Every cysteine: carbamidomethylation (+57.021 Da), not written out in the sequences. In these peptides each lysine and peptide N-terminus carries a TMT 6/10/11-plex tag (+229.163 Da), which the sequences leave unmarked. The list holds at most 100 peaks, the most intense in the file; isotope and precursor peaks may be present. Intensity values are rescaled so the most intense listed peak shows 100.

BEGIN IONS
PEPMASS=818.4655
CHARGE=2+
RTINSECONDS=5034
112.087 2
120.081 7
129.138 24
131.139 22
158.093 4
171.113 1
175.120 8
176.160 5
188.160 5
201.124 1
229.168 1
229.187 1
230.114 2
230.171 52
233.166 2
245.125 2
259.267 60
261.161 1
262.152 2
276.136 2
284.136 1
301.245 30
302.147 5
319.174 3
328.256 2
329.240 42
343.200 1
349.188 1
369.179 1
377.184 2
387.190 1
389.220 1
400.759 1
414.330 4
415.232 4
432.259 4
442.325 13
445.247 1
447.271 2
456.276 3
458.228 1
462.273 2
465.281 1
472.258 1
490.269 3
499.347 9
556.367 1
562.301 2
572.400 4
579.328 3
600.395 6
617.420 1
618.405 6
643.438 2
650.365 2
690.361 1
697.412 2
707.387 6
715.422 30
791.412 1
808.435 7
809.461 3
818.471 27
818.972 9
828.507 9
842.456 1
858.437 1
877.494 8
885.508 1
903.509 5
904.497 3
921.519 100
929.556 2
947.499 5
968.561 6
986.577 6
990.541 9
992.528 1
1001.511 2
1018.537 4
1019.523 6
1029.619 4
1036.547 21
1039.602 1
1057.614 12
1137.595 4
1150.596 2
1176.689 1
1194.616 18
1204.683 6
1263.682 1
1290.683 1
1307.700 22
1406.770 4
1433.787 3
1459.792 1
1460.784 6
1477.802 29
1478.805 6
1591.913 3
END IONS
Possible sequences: {"VIGTN[+0.9840]LTGAFLGSR": "very strong"}
Modifications: deamidation on N5 | Formula: C70[13C]4H123N18[15N]O22 | Error: -1.8 ppm | Explained intensity: 76% | Bonds covered: 13 of 13 | Taxon: Bacillus subtilis | Neutral mass: 1634.916 Da
Interpreted peaks: y1 175.12, y2 262.15, y3 319.17, y4 432.26, y5 579.33, y6 650.37, y7 707.39, y8 808.44, y9 921.52, y10 1036.55, y11 1137.60, y12 1194.62, y13 1307.70, b1 329.24, b2 442.33, b3 499.35, b4 600.40, b5 715.42, b6 828.51, b7 929.56, b8 986.58, b9 1057.61, b10 1204.68, y1-NH3 158.09, y2-NH3 245.13, y3-NH3 302.15, y4-NH3 415.23, y5-NH3 562.30, y7-NH3 690.36, y8-NH3 791.41, y9-H2O 903.51, y9-NH3 904.50, y10-H2O 1018.54, y10-NH3 1019.52, y13-NH3 1290.68, b5-H2O 697.41, b8-H2O 968.56, b9-H2O 1039.60, a1 301.25, a2 414.33, a4 572.40, a9 1029.62, a10 1176.69, p-H2O++ 809.46, p++ 818.47, internal IG 171.11, internal TGA 230.11, internal FL-CO 233.17, internal FL 261.16, internal GAF 276.14, internal LTGA 343.20, internal TGAF 377.18, internal IGTN[+0.9840] 387.19, internal GAFL 389.22, immonium R-NH3 112.09, immonium F 120.08, cleaved tag 230.17, tag reporter 129.14, tag reporter 131.14, p++ 13C 818.97

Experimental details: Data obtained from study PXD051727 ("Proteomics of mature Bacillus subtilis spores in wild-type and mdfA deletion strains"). The sample was obtained from Bacillus subtilis PY79. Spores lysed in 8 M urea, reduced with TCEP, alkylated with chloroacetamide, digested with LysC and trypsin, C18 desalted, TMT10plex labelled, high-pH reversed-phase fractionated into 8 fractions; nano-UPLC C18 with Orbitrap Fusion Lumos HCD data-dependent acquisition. Conditions of this sample: strain: PY79; material: mature spores; extract: high pH reversed-phase peptide fraction; fraction: 7. For digestion, trypsin was used.